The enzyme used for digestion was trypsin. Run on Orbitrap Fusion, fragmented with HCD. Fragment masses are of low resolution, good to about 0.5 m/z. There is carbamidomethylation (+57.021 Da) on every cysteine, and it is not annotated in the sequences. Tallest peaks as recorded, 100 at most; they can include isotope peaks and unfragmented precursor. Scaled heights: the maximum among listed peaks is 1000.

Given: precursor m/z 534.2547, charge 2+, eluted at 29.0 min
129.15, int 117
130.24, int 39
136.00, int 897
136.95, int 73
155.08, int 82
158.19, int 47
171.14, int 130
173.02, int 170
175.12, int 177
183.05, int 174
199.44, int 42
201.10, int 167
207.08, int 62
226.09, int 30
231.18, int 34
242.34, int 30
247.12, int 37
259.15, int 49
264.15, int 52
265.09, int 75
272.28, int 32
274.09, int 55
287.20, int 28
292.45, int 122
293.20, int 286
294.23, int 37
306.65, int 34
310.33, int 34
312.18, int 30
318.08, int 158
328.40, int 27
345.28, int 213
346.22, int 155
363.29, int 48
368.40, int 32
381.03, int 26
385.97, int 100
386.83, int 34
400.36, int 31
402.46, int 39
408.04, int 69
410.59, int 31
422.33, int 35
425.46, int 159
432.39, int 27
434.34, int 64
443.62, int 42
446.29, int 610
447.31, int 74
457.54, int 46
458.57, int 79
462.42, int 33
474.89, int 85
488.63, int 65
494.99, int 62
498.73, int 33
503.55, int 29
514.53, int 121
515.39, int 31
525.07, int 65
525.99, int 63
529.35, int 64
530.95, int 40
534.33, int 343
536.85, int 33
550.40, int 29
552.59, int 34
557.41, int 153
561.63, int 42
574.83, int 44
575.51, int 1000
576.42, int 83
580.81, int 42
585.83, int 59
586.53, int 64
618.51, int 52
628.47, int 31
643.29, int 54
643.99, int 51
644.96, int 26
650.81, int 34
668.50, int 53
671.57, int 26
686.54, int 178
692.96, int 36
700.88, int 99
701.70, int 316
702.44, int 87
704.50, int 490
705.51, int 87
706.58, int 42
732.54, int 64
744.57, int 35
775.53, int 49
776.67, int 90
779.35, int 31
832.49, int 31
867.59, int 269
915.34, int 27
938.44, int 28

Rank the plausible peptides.
EAYEETGLR
Confidence in the match: confident, 99%
Lower-ranked matches: none

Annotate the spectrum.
{"575.51": "y5", "136.00": "imm(Y)", "446.29": "y4", "704.50": "y6", "867.59": "y7", "345.28": "y3", "175.12": "y1", "183.05": "b2-H2O", "173.02": "a2", "201.10": "b2", "425.46": "y7-H2O 2+", "557.41": "y5-H2O", "705.51": "y6 iso1", "576.42": "y5 iso1", "447.31": "y4 iso1", "938.44": "y8"}

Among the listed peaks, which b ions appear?
b2.

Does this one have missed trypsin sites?
Missed sites: 0.